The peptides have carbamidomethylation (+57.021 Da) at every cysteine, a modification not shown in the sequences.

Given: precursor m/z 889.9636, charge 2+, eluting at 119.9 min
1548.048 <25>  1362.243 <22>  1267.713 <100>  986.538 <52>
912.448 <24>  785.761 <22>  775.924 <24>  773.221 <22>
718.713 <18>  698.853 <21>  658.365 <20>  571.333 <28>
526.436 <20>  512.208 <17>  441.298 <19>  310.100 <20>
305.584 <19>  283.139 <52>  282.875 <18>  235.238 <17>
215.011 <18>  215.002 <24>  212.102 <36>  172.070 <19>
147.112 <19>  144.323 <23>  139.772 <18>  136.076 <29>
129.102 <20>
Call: NDPNAPALSQLSPWIR
Match probability: 90%
Modified residues: none
Molecular formula: C79H123N23O24
Calculated mass: 1777.9111 Da
Precursor error: +0.9 ppm
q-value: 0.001
Protein match: Deoxyribodipyrimidine photo-lyase (cpdp, A0A671ULS9)
Species: Sparus aurata
Peaks accounted for: [(571.333, "y4+"), (658.365, "y5+"), (986.538, "y8+"), (1267.713, "y11+"), (512.208, "b5+"), (310.100, "b3-NH3+"), (283.139, "int PNA")]

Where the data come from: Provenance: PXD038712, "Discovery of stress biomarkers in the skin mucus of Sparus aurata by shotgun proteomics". Taxon: Sparus aurata. Sample conditions: material: skin mucus; treatment: hypoxia. Proteolytic enzyme: trypsin. For these measurements the instrument was Q Exactive.